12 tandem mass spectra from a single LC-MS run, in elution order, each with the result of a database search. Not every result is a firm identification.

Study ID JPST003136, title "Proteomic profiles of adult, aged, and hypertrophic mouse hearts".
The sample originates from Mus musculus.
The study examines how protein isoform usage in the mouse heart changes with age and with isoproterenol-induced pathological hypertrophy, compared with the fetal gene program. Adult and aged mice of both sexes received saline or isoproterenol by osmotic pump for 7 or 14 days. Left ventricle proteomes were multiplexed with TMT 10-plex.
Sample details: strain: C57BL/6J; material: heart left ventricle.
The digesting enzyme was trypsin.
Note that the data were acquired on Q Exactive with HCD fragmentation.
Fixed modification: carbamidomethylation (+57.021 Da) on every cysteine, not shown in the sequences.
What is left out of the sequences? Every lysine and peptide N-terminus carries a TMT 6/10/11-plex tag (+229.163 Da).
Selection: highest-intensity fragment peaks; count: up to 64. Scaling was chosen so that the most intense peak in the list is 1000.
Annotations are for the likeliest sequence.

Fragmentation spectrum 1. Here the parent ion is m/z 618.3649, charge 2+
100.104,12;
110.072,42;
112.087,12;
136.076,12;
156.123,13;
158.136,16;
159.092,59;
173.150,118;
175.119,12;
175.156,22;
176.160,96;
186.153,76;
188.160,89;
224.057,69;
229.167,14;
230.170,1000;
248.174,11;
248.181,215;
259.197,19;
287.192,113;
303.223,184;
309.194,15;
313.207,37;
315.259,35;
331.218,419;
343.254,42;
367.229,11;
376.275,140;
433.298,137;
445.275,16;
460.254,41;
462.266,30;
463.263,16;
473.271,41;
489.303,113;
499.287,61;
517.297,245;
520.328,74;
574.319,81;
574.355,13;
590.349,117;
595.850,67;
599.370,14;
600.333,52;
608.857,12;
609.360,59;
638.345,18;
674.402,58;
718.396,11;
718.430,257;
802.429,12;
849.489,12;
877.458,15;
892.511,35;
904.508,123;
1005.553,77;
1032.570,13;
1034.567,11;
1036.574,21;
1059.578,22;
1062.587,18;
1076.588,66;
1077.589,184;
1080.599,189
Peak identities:
  376.275 y1 +K
  433.298 y2 +G
  520.328 y3 +S
  309.194 y4++ +P
  718.430 y5 +T
  904.508 y6 +W
  331.218 b1 +T
  517.297 b2 +W
  802.429 b5 +TPS
  599.370 y4-H2O
  499.287 b2-H2O
  600.333 b3-H2O
  303.223 a1
  489.303 a2
  590.349 a3
  608.857 precursor-H2O++
  159.092 W immonium
  230.170 tag ion
  609.360 precursor-H2O++ M+1
Sequence: TWTPSGK with an M+1 precursor, confident
Explained intensity: 59%; Bond coverage: 6 of 6; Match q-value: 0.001; Species: Mus musculus; Measured neutral mass: 1234.715 Da (M+1 peak)

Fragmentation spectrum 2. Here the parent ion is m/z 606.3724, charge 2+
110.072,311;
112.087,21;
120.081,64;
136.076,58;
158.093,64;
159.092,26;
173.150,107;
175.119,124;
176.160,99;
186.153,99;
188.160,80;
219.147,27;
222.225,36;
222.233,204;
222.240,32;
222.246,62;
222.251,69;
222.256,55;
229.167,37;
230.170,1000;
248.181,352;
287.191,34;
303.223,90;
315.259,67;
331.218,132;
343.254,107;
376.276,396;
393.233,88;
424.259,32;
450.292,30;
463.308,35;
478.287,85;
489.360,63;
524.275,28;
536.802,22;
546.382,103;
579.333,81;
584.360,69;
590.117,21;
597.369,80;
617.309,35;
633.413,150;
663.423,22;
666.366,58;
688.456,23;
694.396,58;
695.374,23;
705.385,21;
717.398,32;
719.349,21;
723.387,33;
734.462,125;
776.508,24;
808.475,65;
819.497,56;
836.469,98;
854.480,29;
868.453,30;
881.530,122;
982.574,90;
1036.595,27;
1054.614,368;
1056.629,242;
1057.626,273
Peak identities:
  376.276 y1 +K
  489.360 y2 +L
  546.382 y3 +G
  633.413 y4 +S
  734.462 y5 +T
  881.530 y6 +F
  331.218 b1 +T
  478.287 b2 +F
  579.333 b3 +T
  666.366 b4 +S
  723.387 b5 +G
  836.469 b6 +L
  303.223 a1
  450.292 a2
  808.475 a6
  597.369 precursor-H2O++
  120.081 F immonium
  230.170 tag ion
Sequence: TFTSGLK, confident
Explained intensity: 43%; Bond coverage: 6 of 6; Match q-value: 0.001; Species: Mus musculus; Measured neutral mass: 1210.730 Da

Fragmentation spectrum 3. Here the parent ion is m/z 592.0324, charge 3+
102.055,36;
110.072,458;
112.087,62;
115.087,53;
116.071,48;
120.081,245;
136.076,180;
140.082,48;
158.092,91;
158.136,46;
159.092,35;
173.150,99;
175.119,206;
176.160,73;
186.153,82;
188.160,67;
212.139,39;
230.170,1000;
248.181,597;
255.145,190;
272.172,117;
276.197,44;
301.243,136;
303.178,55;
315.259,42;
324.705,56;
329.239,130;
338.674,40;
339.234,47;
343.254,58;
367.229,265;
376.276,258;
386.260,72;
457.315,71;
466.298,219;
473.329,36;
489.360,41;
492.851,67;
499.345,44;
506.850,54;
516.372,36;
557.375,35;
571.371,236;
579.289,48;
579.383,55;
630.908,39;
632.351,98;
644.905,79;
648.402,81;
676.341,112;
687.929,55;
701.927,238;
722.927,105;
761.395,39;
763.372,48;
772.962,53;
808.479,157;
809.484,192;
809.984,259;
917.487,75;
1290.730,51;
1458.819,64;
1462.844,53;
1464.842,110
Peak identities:
  175.119 y1 +R
  272.172 y2 +P
  632.351 y5 +FNV
  761.395 y6 +E
  917.487 y8 +GV
  722.927 y11++ +GLK
  329.239 b1 +V
  386.260 b2 +G
  499.345 b3 +L
  457.315 b5++ +KG
  506.850 b6++ +V
  571.371 b7++ +E
  644.905 b8++ +F
  701.927 b9++ +N
  158.092 y1-NH3
  255.145 y2-NH3
  301.243 a1
  102.055 E immonium
  112.087 R-NH3 immonium
  120.081 F immonium
  230.170 tag ion
Sequence: VGLKGVEFNVPR with an M+1 precursor, confident
Explained intensity: 42%; Bond coverage: 11 of 11; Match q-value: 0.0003; Species: Mus musculus; Measured neutral mass: 1773.075 Da (M+1 peak)

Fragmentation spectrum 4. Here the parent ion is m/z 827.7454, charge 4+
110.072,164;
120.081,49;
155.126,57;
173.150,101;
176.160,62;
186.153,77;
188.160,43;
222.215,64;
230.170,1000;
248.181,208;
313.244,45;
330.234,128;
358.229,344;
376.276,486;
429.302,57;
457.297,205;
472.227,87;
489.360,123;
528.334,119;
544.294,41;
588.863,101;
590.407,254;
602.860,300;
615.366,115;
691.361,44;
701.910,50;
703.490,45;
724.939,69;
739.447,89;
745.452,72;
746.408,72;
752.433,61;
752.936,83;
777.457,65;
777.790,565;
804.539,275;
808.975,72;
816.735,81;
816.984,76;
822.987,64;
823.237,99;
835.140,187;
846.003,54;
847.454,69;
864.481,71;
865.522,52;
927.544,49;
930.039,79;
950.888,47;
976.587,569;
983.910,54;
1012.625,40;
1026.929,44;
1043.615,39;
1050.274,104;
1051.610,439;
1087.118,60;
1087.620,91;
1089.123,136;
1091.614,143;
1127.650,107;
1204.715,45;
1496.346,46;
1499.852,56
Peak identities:
  376.276 y1 +K
  489.360 y2 +I
  590.407 y3 +T
  703.490 y4 +I
  804.539 y5 +T
  976.587 y7 +GD
  1091.614 y8 +N[Deamidated]
  724.939 y9++ +K
  846.003 y11++ +IE
  950.888 y20+++
  983.910 y21+++ +V
  358.229 b1 +Q
  457.297 b2 +V
  528.334 b3 +A
  615.366 b4 +S
  746.408 b5 +M
  847.454 b6 +T
  1204.715 b7 +K
  602.860 b7++
  701.910 b9++ +PT
  752.433 b10++ +T
  808.975 b11++ +I
  865.522 b12++ +I
  930.039 b13++ +E
  739.447 b14+++ +K
  777.790 b15+++ +N[Deamidated]
  835.140 b17+++ +GD
  1043.615 y15-NH3++
  330.234 a1
  429.302 a2
  822.987 precursor-H2O++++
  823.237 precursor-NH3++++
  230.170 tag ion
  752.936 b10++ M+1
Sequence: QVASMTKPTTIIEKN[Deamidated]GDTITIK with an M+1 precursor, probable
Explained intensity: 69%; Bond coverage: 19 of 21; Species: Mus musculus; Measured neutral mass: 3306.952 Da (M+1 peak)

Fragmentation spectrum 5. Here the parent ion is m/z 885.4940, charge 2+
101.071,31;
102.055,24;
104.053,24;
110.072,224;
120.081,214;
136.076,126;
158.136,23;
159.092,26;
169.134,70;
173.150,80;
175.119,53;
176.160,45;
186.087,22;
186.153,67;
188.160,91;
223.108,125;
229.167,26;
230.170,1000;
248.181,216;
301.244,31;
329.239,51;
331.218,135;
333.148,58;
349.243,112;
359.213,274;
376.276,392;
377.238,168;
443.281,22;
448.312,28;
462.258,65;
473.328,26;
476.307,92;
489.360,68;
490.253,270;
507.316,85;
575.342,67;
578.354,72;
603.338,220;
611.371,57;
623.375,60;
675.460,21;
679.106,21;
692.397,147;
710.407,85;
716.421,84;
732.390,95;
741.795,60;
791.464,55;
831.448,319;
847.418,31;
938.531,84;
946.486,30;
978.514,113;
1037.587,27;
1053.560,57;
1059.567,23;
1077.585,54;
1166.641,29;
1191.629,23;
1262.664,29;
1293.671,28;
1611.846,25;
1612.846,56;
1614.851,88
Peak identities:
  376.276 y1 +K
  507.316 y2 +M
  578.354 y3 +A
  692.397 y4 +N
  791.464 y5 +V
  938.531 y6 +F
  1053.560 y7 +D
  1166.641 y8 +L
  359.213 b1 +E
  490.253 b2 +M
  603.338 b3 +L
  716.421 b4 +L
  831.448 b5 +D
  978.514 b6 +F
  1077.585 b7 +V
  1191.629 b8 +N
  1262.664 b9 +A
  1059.567 b7-H2O
  331.218 a1
  462.258 a2
  575.342 a3
  186.087 int NA
  102.055 E immonium
  104.053 M immonium
  120.081 F immonium
  230.170 tag ion
Sequence: EMLLDFVNAMK with an M+1 precursor, confident
Explained intensity: 60%; Bond coverage: 10 of 10; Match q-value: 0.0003; Species: Mus musculus; Measured neutral mass: 1768.973 Da (M+1 peak)

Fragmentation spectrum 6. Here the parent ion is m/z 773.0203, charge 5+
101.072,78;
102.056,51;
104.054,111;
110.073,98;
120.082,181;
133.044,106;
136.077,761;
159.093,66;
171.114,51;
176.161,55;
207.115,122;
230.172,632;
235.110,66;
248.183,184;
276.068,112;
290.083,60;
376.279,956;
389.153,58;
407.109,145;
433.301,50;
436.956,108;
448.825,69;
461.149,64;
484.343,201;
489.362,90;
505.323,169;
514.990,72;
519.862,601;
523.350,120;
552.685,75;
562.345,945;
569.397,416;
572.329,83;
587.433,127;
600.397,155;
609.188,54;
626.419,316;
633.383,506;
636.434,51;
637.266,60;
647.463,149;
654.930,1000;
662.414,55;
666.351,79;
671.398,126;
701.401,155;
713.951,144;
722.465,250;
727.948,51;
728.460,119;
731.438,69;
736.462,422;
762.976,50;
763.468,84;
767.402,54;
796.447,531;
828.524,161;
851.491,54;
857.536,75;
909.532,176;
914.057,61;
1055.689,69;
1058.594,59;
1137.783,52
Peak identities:
  376.279 y1 +K
  505.323 y2 +E
  562.345 y3 +G
  633.383 y4 +A
  796.447 y5 +Y
  909.532 y6 +I
  587.433 b1 +K
  448.825 b4++ +PVI
  484.343 b5++ +A
  519.862 b6++ +A
  1137.783 b7 +V
  569.397 b7++
  626.419 b8++ +N
  654.930 b9++ +G
  736.462 b10++ +Y
  828.524 b12++ +AL
  914.057 b15++ +GGG
  1058.594 b17++ +CE
  727.948 b10-NH3++
  762.976 b11-H2O++
  763.468 b11-NH3++
  171.114 int AV
  207.115 int YA-CO
  235.110 int YA
  276.068 int CD
  290.083 int CE
  389.153 int CDI
  407.109 int MCD
  102.056 E immonium
  104.054 M immonium
  133.044 C(cam) immonium
  136.077 Y immonium
  230.172 tag ion
Sequence: KPVIAAVNGYALGGGCELAMMCDIIYAGEK with an M+2 precursor, probable
Explained intensity: 75%; Bond coverage: 17 of 29; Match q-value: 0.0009; Species: Mus musculus; Measured neutral mass: 3860.065 Da (M+2 peak)

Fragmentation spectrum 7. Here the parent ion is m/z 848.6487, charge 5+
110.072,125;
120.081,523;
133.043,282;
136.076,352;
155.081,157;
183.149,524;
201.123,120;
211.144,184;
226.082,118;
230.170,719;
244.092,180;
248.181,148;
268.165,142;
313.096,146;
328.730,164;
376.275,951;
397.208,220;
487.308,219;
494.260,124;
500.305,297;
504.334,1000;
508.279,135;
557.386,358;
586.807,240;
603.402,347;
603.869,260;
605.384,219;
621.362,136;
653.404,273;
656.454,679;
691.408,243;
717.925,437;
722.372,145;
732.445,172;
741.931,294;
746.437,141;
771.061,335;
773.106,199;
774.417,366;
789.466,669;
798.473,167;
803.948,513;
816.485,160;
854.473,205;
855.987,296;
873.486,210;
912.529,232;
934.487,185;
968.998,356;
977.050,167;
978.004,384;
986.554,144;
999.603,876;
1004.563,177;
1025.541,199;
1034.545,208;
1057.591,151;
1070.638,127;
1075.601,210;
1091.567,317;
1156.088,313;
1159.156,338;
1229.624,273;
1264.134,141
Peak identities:
  376.275 y1 +K
  504.334 y2 +Q
  603.402 y3 +V
  732.445 y4 +E
  789.466 y5 +G
  999.603 y7 +PI
  500.305 y7++
  1070.638 y8 +A
  508.279 b2 +MF
  621.362 b3 +I
  603.869 b6++ +LDK
  653.404 b7++ +V
  717.925 b8++ +E
  746.437 b9++ +G
  803.948 b10++ +D
  854.473 b11++ +T
  934.487 b12++ +C
  978.004 b13++ +S
  1034.545 b14++ +L
  1091.567 b15++ +N
  1156.088 b16++ +E
  1229.624 b17++ +F
  487.308 y2-NH3
  968.998 b13-H2O++
  1025.541 b14-H2O++
  1264.134 b18-H2O++
  183.149 int PI-CO
  201.123 int SL
  211.144 int PI
  226.082 int NE-H2O
  244.092 int NE
  268.165 int PIG
  397.208 int PIGE
  120.081 F immonium
  133.043 C(cam) immonium
  136.076 Y immonium
  230.170 tag ion
Sequence: MFILDKVEGDTCSLNEFSITGSTYAPIGEVQK with an M+2 precursor, confident
Explained intensity: 67%; Bond coverage: 21 of 31; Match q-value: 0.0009; Species: Mus musculus; Measured neutral mass: 4238.207 Da (M+2 peak)

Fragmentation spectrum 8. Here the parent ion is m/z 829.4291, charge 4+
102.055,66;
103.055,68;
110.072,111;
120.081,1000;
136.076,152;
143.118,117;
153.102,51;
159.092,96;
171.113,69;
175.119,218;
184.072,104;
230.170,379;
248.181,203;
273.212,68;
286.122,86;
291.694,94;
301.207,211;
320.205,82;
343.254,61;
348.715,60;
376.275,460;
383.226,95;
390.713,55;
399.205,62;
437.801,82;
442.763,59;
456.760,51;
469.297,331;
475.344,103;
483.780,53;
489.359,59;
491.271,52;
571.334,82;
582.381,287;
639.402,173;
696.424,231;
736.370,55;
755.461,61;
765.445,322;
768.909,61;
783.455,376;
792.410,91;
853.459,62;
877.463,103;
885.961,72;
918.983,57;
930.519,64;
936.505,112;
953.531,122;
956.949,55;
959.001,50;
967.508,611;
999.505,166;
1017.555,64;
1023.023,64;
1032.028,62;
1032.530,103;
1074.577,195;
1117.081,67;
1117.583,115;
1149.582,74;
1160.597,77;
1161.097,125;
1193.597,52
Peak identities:
  175.119 y1 +R
  571.334 y4 +PLW
  953.531 y7 +PER
  792.410 y12++
  877.463 y14++ +GL
  999.505 y16++ +PM[Oxidation]
  301.207 b1 +A
  469.297 b3 +PA
  582.381 b4 +L
  639.402 b5 +G
  696.424 b6 +G
  783.455 b7 +S
  930.519 b8 +F
  1017.555 b9 +S
  1074.577 b10 +G
  936.505 y7-NH3
  967.508 y16-CH4SO++
  765.445 b7-H2O
  273.212 a1
  755.461 a7
  143.118 int LG-CO
  171.113 int LG
  102.055 E immonium
  120.081 F immonium
  159.092 W immonium
  230.170 tag ion
Sequence: APALGGSFSGLEPM[Oxidation]GLLWAMEPERPLWR with an M+1 precursor, confident
Explained intensity: 63%; Bond coverage: 15 of 27; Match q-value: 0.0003; Species: Mus musculus; Measured neutral mass: 3313.687 Da (M+1 peak)

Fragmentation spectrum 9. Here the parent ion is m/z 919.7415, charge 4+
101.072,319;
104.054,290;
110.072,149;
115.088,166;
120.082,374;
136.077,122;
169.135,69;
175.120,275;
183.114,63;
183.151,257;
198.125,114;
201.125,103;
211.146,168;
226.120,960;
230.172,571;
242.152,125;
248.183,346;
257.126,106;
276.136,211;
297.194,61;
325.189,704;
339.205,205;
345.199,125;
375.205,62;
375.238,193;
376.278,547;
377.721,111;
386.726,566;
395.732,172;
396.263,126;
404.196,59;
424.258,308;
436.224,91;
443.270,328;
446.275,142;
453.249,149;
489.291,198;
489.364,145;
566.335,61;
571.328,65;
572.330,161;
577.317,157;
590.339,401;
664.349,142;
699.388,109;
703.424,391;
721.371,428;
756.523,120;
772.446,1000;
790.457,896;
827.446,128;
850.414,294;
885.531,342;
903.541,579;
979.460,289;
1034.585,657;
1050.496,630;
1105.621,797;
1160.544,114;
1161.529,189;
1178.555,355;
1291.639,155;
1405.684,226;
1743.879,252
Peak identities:
  175.120 y1 +R
  375.238 y3 +SL
  446.275 y4 +A
  577.317 y5 +M
  664.349 y6 +S
  721.371 y7 +G
  850.414 y8 +E
  979.460 y9 +E
  1050.496 y10 +A
  1178.555 y11 +Q
  1291.639 y12 +L
  1405.684 y13 +N
  1743.879 y16 +PLQ
  489.291 b3 +TSA
  590.339 b4 +T
  703.424 b5 +L
  790.457 b6 +S
  903.541 b7 +I
  1034.585 b8 +M
  1105.621 b9 +A
  1160.544 y11-H2O
  1161.529 y11-NH3
  572.330 b4-H2O
  772.446 b6-H2O
  885.531 b7-H2O
  183.114 int LS-H2O
  183.151 int PL-CO
  198.125 int PQ-CO
  201.125 int LS
  211.146 int PL
  226.120 int PQ
  242.152 int LQ
  257.126 int QQ
  276.136 int FQ
  325.189 int PQV
  339.205 int QPL
  375.205 int VFQ
  404.196 int FQQ
  424.258 int PQVV
  453.249 int PLQN
  566.335 int PLQNL
  571.328 int PQVVF
  699.388 int PQVVFQ
  101.072 Q immonium
  104.054 M immonium
  120.082 F immonium
  230.172 tag ion
Sequence: TSATLSIMAPQVVFQQPLQNLQAEEGSMASLR with an M+1 precursor, probable
Explained intensity: 81%; Bond coverage: 20 of 31; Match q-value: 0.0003; Species: Mus musculus; Measured neutral mass: 3674.937 Da (M+1 peak)

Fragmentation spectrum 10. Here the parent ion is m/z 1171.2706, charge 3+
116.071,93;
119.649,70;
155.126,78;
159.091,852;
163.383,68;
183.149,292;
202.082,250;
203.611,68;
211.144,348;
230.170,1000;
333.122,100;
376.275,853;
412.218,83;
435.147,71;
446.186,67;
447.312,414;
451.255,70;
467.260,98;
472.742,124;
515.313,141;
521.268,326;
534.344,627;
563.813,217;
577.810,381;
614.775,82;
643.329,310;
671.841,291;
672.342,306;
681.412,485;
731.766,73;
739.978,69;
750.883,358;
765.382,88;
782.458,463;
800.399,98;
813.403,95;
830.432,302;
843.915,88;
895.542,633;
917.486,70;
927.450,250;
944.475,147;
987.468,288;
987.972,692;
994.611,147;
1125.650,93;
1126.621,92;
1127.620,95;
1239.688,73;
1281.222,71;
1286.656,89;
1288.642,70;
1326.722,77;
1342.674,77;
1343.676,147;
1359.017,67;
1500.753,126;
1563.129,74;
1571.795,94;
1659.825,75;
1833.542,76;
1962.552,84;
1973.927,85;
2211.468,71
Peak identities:
  376.275 y1 +K
  447.312 y2 +A
  534.344 y3 +S
  681.412 y4 +F
  782.458 y5 +T
  895.542 y6 +L
  994.611 y7 +V
  1125.650 y8 +M
  1239.688 y9 +N
  1326.722 y10 +S
  515.313 b2 +ER
  830.432 b4 +WE
  944.475 b5 +N
  472.742 b5++
  521.268 b6++ +P
  577.810 b7++ +L
  643.329 b8++ +M
  1342.674 b9 +G
  671.841 b9++
  800.399 b11++ +WA
  843.915 b12++ +S
  1973.927 b15 +TAD
  987.468 b15++
  813.403 b4-NH3
  927.450 b5-NH3
  183.149 int PL-CO
  202.082 int SN
  211.144 int PL
  333.122 int SNM
  412.218 int PLSN
  446.186 int MGWA
  159.091 W immonium
  230.170 tag ion
  672.342 b9++ M+1
  987.972 b15++ M+1
  1343.676 b9 M+1
Sequence: ERWENPLMGWASTADPLSNMVLTFSAK with an M+2 precursor, confident
Explained intensity: 81%; Bond coverage: 20 of 26; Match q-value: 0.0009; Species: Mus musculus; Measured neutral mass: 3510.790 Da (M+2 peak)

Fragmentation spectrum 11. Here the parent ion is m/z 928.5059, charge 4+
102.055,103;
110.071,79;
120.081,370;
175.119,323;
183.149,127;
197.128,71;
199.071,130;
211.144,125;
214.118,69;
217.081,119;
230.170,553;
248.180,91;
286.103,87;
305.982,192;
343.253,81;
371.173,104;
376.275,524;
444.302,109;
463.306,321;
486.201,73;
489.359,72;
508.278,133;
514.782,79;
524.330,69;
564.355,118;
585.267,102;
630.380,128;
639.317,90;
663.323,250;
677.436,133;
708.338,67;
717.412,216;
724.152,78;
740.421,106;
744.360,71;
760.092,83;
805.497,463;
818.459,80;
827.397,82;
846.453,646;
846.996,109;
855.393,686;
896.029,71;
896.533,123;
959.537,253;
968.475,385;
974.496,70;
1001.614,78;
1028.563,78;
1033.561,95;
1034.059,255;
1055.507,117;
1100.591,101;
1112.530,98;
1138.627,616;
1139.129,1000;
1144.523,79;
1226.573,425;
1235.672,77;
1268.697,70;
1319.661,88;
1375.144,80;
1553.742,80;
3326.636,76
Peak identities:
  175.119 y1 +R
  740.421 y13++
  896.029 y16++ +VVI
  1033.561 y18++ +CD
  1138.627 y20++ +PL
  343.253 b1 +I
  444.302 b2 +T
  630.380 b3 +W
  717.412 b4 +S
  846.453 b5 +E
  959.537 b6 +L
  1319.661 b10
  524.330 y4-NH3
  1235.672 y11-NH3
  1028.563 b7-H2O
  818.459 a5
  371.173 int PLC
  486.201 int PLCD
  585.267 int PLCDV
  102.055 E immonium
  230.170 tag ion
  896.533 y16++ M+1
  1034.059 y18++ M+1
  1139.129 y20++ M+1
Sequence: ITWSELSESGLPLCDVVINLAGENILNPLRR with an M+3 precursor, probable
Explained intensity: 45%; Bond coverage: 12 of 30; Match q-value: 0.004; Species: Mus musculus; Measured neutral mass: 3709.994 Da (M+3 peak)

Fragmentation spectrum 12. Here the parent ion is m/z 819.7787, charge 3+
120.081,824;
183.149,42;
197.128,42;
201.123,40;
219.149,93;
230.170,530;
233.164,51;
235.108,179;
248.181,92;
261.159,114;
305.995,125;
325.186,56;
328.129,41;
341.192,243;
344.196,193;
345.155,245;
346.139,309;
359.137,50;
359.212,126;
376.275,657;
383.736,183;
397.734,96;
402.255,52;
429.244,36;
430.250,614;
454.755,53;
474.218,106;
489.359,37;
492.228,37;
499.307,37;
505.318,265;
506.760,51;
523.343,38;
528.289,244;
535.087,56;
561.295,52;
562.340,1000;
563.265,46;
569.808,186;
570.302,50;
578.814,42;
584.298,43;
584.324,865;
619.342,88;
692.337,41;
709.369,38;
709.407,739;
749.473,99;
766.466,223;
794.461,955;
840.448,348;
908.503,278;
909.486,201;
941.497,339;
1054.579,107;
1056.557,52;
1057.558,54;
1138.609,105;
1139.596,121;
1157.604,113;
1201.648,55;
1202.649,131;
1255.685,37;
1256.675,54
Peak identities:
  376.275 y1 +K
  505.318 y2 +E
  562.340 y3 +G
  709.407 y4 +F
  840.448 y5 +M
  941.497 y6 +T
  1054.579 y7 +L
  1201.648 y8 +F
  359.212 b1 +E
  430.250 b2 +A
  584.324 b4 +PG
  794.461 b6 +PI
  908.503 b7 +N
  1255.685 b10 +FTV
  1138.609 b9-H2O
  1139.596 b9-NH3
  402.255 a2
  499.307 a3
  766.466 a6
  201.123 int TV
  233.164 int FL-CO
  261.159 int FL
  325.186 int PIN
  120.081 F immonium
  230.170 tag ion
  1202.649 y8 M+1
Sequence: EAPGPINFTVFLTMFGEK with an M+1 precursor, possible or EAPGPIN[Deamidated]FTVFLTMFGEK, unlikely
Measured neutral mass: 2456.314 Da (M+1 peak)